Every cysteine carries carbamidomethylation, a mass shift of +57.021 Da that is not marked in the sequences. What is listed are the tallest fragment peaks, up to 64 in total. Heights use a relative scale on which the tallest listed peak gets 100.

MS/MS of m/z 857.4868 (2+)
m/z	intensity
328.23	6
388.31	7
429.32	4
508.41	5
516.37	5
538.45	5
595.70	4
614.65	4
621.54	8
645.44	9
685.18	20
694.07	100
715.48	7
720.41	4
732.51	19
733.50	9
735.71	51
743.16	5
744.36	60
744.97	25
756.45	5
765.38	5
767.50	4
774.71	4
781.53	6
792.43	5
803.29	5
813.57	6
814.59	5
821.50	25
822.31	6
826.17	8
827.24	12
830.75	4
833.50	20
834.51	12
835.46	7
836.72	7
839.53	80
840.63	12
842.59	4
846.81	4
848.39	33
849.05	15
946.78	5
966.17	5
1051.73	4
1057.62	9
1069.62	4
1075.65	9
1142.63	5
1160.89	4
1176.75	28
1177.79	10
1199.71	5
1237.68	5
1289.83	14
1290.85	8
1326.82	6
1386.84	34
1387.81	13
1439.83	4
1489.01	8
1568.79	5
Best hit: LLTPITT[Formyl]LTSEQIQK
How sure: favoured, 80%
Next best: LLTPITTLT[Formyl]SEQIQK [outside chance, 10%]
Too few site-determining ions to place the modification firmly.
Organism: Homo sapiens
Measured neutral mass: 1712.959 Da
Explained peaks (best match):
328.23	6	b3
388.31	7	y3
429.32	4	unknown
508.41	5	unknown
516.37	5	y4
538.45	5	b5
595.70	4	unknown
614.65	4	unknown
621.54	8	b6-H2O
645.44	9	y5
685.18	20	y12-H2O++
694.07	100	y12++
715.48	7	y6-NH3
720.41	4	unknown
732.51	19	y6
733.50	9	y6 isotope
735.71	51	y13-H2O++
743.16	5	unknown
744.36	60	y13++
744.97	25	unknown
756.45	5	unknown
765.38	5	unknown
767.50	4	unknown
774.71	4	unknown
781.53	6	unknown
792.43	5	unknown
803.29	5	unknown
813.57	6	unknown
814.59	5	unknown
821.50	25	unknown
822.31	6	unknown
826.17	8	unknown
827.24	12	unknown
830.75	4	unknown
833.50	20	y7
834.51	12	y7 isotope
835.46	7	unknown
836.72	7	unknown
839.53	80	unknown
840.63	12	unknown
842.59	4	unknown
846.81	4	unknown
848.39	33	prec-H2O++
849.05	15	unknown
946.78	5	unknown
966.17	5	unknown
1051.73	4	b10-H2O
1057.62	9	y9-H2O
1069.62	4	b10
1075.65	9	y9
1142.63	5	unknown
1160.89	4	unknown
1176.75	28	y10
1177.79	10	y10 isotope
1199.71	5	unknown
1237.68	5	unknown
1289.83	14	y11
1290.85	8	y11 isotope
1326.82	6	b12
1386.84	34	y12
1387.81	13	y12 isotope
1439.83	4	b13
1489.01	8	unknown
1568.79	5	unknown

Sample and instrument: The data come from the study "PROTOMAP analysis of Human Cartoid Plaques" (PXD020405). Sample organism: Homo sapiens. For digestion, trypsin was used. Fragmentation = CID. Fragment m/z values are accurate only to about 0.5.